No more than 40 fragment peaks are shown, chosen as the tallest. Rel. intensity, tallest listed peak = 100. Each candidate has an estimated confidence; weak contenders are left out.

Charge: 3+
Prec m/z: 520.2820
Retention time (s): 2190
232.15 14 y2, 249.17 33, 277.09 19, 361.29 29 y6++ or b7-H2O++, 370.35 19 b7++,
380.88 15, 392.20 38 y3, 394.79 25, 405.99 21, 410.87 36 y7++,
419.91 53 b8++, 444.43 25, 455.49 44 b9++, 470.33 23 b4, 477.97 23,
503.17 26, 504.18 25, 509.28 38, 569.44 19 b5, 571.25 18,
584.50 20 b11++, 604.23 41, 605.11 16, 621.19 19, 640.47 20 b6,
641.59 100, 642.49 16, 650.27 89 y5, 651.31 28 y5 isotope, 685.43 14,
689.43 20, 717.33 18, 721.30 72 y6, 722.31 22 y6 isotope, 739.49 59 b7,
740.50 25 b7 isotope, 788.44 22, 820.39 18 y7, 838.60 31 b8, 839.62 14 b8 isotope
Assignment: VKELVAVVAEEC[Carbamidomethyl]GR
Estimated confidence: high
Close rivals: none found
Modifications: carbamidomethylation on C12; Formula: C66H115N19O22S; Precursor mass error: +3.6 ppm; Backbone bonds with an ion: 8 of 13; Protein's organism: Cutibacterium granulosum; Precursor neutral mass: 1557.824 Da

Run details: Organism of origin: Cutibacterium granulosum DSM 20700. Digestion was done with trypsin. These are CID spectra acquired on Orbitrap Fusion Lumos. Expect fragment mass errors of up to 0.5 m/z.